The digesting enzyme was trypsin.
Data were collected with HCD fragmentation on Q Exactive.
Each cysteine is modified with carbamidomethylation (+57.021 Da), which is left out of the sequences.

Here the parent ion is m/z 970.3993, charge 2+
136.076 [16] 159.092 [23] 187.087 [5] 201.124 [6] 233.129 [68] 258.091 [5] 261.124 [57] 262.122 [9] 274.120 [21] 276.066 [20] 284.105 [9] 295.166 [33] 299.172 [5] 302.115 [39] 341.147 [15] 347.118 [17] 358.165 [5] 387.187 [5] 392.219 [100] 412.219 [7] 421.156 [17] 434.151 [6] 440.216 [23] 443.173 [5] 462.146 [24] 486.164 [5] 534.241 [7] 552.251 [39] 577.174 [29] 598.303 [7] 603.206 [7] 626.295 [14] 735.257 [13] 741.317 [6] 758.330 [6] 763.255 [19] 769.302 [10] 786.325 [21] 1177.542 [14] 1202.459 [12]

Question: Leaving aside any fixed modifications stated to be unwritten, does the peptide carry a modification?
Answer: No reportable modification.

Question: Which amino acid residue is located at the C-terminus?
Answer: L/I, leucine or isoleucine.

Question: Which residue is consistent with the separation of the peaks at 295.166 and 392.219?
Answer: The gap amounts to 97.053; the matching residue is proline (P) at residue mass 97.053.

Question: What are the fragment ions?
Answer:
- 136.076: Y immonium
- 159.092: W immonium
- 233.129: internal-PY-CO
- 258.091: internal-CP
- 261.124: internal-PY
- 274.120: a2
- 276.066: internal-CD
- 284.105: b2-H2O
- 295.166: y2
- 302.115: b2
- 341.147: internal-PEN
- 347.118: internal-WC
- 392.219: y3
- 421.156: internal-CPY
- 434.151: a3
- 440.216: internal-PENV
- 462.146: b3
- 534.241: y4-H2O
- 552.251: y4
- 577.174: b4
- 626.295: internal-PENVW
- 735.257: a5
- 763.255: b5
- 786.325: internal-PENVWC
- 1177.542: y9
- 1202.459: b9

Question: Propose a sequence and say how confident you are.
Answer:
1. DWCDWPENVWCPYL - high, 99%